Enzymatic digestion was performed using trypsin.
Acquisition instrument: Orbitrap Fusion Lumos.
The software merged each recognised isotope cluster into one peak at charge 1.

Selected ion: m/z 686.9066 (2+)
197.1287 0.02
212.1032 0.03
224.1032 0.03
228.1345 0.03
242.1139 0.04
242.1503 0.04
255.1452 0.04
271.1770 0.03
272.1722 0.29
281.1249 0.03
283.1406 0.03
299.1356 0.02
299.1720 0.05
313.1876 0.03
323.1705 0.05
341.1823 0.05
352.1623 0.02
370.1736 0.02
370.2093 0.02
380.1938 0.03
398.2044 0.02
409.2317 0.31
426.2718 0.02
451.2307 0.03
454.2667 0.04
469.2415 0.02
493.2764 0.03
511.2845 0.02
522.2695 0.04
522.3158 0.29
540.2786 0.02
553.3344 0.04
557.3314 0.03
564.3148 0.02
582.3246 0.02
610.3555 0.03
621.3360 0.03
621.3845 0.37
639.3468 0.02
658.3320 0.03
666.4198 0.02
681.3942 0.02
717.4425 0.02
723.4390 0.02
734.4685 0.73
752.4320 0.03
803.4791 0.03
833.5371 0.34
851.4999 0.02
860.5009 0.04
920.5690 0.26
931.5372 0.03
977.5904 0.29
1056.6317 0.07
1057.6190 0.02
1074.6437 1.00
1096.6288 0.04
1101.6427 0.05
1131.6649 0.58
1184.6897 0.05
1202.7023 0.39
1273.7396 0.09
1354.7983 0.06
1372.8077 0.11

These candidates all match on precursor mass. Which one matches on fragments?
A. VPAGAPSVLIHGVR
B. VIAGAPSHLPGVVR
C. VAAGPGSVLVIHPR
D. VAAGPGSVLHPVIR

C, which is VAAGPGSVLVIHPR. Matching the b and y ions to the spectrum gives 5 for A, 1 for B, 19 for C and 14 for D.

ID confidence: near certain, 99%
Peak identities: 272.1722 [y2] | 409.2317 [y3] | 522.3158 [y4] | 621.3845 [y5] | 734.4685 [y6] | 833.5371 [y7] | 920.5690 [y8] | 977.5904 [y9] | 1074.6437 [y10] | 1131.6649 [y11] | 1202.7023 [y12] | 1273.7396 [y13] | 242.1503 [b3] | 299.1720 [b4] | 540.2786 [b7] | 639.3468 [b8] | 752.4320 [b9] | 851.4999 [b10] | 1101.6427 [b12] | 255.1452 [y2-NH3] | 717.4425 [y6-NH3] | 1056.6317 [y10-H2O] | 1057.6190 [y10-NH3] | 557.3314 [y11-H2O^2] | 1184.6897 [y12-H2O] | 522.2695 [b7-H2O] | 621.3360 [b8-H2O] | 271.1770 [a4] | 1372.8077 [p] | 212.1032 [internal GPG] | 224.1032 [internal PGS-H2O] | 242.1139 [internal PGS] | 283.1406 [internal AGPG] | 299.1356 [internal GPGS] | 341.1823 [internal PGSV] | 454.2667 [internal PGSVL] | 553.3344 [internal PGSVLV]